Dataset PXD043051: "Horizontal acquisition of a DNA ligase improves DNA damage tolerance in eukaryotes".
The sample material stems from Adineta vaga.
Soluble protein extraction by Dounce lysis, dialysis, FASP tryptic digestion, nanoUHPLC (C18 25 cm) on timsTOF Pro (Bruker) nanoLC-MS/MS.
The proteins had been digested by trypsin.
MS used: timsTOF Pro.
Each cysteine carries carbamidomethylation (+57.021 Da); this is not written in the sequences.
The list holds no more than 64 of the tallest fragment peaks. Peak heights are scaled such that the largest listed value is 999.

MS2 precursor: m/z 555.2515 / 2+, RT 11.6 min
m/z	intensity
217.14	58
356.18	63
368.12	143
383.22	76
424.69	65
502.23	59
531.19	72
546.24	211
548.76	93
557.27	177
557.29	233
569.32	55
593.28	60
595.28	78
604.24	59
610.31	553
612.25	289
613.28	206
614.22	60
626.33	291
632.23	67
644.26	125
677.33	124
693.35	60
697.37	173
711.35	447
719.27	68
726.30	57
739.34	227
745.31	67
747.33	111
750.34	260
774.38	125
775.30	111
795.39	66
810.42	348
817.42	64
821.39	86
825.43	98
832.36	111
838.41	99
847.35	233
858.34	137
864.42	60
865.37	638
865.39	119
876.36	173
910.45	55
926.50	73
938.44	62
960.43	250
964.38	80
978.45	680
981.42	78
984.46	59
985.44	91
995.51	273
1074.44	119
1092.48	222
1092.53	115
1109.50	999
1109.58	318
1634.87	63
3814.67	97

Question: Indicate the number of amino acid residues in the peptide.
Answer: The peptide is 9 residues long.

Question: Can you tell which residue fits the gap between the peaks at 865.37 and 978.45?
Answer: gap=113.08; residue=leucine or isoleucine (L/I); residue mass=113.08

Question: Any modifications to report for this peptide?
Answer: No modifications to list.

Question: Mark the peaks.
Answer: prec 1109.50, y8 978.45, y7 865.37, b5 612.25, y6 750.34, y7-H2O 847.35, prec-H2O++ 546.24, y5 613.28, b7 876.36, int(DHD) 368.12, b7-H2O 858.34, b6 775.30, int(DHDY) 531.19, a2 217.14

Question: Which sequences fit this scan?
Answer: MLDHDYTSK [0.99]

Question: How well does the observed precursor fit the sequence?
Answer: Theoretical m/z 555.2502; mass error +2.3 ppm.

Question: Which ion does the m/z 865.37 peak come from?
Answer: m/z 865.37 corresponds to y7, i.e. the last 7 residues (DHDYTSK), charge 1+.

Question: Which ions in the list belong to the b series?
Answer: b5, b6 and b7.